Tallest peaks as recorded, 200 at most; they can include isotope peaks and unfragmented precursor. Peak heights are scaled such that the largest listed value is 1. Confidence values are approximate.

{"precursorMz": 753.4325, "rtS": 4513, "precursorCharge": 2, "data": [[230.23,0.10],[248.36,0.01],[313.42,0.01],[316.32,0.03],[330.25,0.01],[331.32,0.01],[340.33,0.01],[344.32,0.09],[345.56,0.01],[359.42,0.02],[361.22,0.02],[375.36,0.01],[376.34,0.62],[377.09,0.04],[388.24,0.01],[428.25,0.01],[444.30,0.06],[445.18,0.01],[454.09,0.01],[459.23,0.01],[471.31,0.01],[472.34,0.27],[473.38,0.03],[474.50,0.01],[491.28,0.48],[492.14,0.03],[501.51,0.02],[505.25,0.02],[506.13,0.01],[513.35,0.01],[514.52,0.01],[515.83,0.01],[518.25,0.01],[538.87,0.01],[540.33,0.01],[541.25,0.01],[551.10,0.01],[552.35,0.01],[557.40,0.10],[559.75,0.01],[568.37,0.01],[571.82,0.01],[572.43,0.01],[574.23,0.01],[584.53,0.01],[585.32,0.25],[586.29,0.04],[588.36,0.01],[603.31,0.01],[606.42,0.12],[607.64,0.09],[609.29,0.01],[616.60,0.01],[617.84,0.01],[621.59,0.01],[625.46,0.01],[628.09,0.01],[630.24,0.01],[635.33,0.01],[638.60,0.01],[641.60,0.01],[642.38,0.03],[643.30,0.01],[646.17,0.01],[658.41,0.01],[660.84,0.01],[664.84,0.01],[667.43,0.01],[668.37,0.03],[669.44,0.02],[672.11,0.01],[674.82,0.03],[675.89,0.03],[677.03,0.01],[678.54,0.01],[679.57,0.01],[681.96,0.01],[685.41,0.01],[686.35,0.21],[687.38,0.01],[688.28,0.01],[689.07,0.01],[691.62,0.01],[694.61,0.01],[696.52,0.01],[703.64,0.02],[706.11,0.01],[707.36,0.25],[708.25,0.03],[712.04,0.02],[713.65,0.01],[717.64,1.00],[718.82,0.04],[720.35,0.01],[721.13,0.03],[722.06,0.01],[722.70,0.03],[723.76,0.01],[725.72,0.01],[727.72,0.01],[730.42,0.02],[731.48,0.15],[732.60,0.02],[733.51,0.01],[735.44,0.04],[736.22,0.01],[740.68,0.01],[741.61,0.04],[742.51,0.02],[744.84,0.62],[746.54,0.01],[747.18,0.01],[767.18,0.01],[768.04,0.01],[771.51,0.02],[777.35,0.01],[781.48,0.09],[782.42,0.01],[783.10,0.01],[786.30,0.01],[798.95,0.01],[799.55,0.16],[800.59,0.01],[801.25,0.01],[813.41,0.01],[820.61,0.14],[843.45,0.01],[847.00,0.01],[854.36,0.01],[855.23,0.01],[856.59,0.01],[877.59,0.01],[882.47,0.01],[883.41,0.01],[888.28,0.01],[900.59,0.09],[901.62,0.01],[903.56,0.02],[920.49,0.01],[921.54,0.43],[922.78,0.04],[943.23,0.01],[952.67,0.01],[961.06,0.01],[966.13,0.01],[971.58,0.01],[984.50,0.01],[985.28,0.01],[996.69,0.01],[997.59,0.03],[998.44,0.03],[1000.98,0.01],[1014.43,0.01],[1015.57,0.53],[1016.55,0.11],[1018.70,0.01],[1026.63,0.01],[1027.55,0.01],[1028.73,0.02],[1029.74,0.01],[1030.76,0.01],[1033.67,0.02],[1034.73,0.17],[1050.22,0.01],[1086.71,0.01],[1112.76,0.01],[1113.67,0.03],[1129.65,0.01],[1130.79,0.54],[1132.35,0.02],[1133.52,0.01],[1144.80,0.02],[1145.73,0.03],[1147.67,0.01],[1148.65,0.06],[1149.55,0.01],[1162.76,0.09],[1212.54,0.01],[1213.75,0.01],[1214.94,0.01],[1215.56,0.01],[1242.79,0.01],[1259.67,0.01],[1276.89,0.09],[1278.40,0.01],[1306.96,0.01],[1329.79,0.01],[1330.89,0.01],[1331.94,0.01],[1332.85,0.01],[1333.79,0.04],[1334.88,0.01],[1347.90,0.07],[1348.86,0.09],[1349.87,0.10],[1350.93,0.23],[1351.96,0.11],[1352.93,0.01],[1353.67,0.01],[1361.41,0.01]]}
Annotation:
  316.32 a1
  344.32 b1
  376.34 y1
  444.30 a2
  472.34 b2
  491.28 y2
  492.14 y2 13C
  557.40 a3
  585.32 b3
  586.29 b3 13C
  606.42 y3
  668.37 b4-H2O
  669.44 b4-H2O 13C
  686.35 b4
  687.38 b4 13C
  707.36 y4
  708.25 y4 13C
  744.84 prec-H2O 2+
  771.51 a5
  781.48 b5-H2O
  782.42 b5-H2O 13C
  799.55 b5
  800.59 b5 13C
  820.61 y5
  900.59 b6
  901.62 b6 13C
  903.56 y6-H2O
  921.54 y6
  997.59 b7-H2O
  1015.57 b7
  1016.55 b7 13C
  1034.73 y7
  1113.67 b8-NH3
  1130.79 b8
  1145.73 y8-NH3
  1162.76 y8
Call: [+229.1629]-NQITITN[+0.9840]DK[+229.1629]
Est. probability: 99%
Alternative assignments: nothing close
Modified residues: a TMT 6/10/11-plex tag on the N-terminus, deamidation on N7 and a TMT 6/10/11-plex tag on K9 | Elemental formula: C59[13C]8H114N14[15N]2O22 | Calculated mass: 1504.8503 Da | Matched intensity: 60% | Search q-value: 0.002 | Source protein: Heat shock cognate 70 kDa protein (PAPYR_3570, A0ABQ8ULX2) | Species: Paratrimastix pyriformis | Measured neutral mass: 1504.850 Da

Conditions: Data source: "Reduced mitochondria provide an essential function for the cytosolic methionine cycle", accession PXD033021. This one is from Paratrimastix pyriformis. Sample details: material: cells; tmt channels: differential centrifugation subcellular fractions (LOPIT). Protease: trypsin. The measurements used Orbitrap Fusion as the mass spectrometer and CID for fragmentation. The fragment scans are low resolution (about ±0.5 m/z).